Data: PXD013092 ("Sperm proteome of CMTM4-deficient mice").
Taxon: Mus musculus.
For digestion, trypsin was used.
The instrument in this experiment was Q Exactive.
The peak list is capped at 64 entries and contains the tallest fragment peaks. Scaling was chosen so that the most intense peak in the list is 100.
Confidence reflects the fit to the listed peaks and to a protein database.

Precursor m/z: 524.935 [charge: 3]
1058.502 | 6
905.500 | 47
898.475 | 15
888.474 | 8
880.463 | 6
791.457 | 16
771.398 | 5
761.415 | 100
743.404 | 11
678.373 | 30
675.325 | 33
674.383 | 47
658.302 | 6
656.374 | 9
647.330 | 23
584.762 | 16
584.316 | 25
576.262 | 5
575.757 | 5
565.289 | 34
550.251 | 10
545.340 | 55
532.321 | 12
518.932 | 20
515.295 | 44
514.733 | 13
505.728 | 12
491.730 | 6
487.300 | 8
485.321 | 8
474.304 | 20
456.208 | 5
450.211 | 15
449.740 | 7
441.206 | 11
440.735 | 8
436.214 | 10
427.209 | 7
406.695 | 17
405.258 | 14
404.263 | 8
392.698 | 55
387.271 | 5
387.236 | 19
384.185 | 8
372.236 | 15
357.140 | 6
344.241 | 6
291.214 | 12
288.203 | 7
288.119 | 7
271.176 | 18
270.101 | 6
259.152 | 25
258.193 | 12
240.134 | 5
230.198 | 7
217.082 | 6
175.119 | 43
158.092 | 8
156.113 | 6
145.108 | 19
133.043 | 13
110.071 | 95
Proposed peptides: {"(+144.10)-LEQC(+57.02)HSEASVLR": 0.99}
Backbone bonds with an ion: 11 of 11
Source protein: Acrosin-binding protein (Acrbp, Q3V140)
Position in protein: 379-390
Species: Mus musculus
Residues whose order the peaks leave open: none
Annotation: imm. H (110.071) | imm. C(cam) (133.043) | cleaved tag (145.108) | y1-NH3 (158.092) | y1 (175.119) | int(SE) (217.082) | a1 (230.198) | b1 (258.193) | y2-NH3 (271.176) | int(SEA) (288.119) | y2 (288.203) | b2 (387.236) | y3 (387.271) | b5++ (406.695) | y8-H2O++ (440.735) | b6-H2O++ (441.206) | y8++ (449.740) | b6++ (450.211) | y4 (474.304) | a3 (487.300) | b7-H2O++ (505.728) | b7++ (514.733) | b3 (515.295) | precursor-H2O+++ (518.932) | y5 (545.340) | b8++ (550.251) | b9-H2O++ (584.762) | a4 (647.330) | y6-H2O (656.374) | y11++ (658.302) | y6 (674.383) | b4 (675.325) | y7-H2O (743.404) | y7 (761.415) | y8-H2O (880.463) | y8 (898.475) | y9 (1058.502)